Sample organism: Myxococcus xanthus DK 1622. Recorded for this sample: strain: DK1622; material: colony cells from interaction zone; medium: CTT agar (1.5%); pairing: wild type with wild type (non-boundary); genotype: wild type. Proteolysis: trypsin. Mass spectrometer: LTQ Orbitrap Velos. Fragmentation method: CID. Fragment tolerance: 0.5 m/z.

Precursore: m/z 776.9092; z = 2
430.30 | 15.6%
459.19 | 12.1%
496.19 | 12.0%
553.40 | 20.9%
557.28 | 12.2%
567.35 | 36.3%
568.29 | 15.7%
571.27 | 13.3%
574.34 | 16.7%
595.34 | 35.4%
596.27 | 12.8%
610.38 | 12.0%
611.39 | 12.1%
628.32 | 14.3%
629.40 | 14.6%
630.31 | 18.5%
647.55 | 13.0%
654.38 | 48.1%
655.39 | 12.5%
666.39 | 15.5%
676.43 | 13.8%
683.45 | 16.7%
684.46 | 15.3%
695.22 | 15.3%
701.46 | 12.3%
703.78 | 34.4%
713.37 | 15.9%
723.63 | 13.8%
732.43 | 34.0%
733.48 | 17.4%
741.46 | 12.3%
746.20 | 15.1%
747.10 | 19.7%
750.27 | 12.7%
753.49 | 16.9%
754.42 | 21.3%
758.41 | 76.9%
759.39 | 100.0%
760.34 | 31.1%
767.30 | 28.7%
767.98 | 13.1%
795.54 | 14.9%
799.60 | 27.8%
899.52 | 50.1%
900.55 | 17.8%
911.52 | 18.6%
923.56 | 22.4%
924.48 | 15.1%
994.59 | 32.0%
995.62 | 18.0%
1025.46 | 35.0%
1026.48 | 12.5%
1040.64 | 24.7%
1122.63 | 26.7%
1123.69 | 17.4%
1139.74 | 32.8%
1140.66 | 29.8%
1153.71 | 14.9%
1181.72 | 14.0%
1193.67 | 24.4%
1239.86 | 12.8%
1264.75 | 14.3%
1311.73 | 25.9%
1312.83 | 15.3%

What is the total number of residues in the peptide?
Its length is 16 residues.

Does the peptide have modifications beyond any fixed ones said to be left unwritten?
Negative.

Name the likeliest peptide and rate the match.
1) IQGTLETRPNAGPAGA - secure, 99%

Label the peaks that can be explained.
557.28 y7; 654.38 y8; 655.39 y8 isotope; 732.43 b15++; 767.98 precursor-H2O++; 899.52 b8; 900.55 b8 isotope; 911.52 y10; 1040.64 y11; 1153.71 y12; 1181.72 b11; 1311.73 y14; 1312.83 y14 isotope

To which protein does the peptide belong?
Lipoprotein (MXAN_0235, Q1DFQ7), residues 127 to 142.

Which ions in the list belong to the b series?
b8, b11 and b15.

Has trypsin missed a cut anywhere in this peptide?
None.

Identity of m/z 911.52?
Ion y10 is the peak at m/z 911.52: the last 10 residues (TRPNAGPAGA), charge 1+.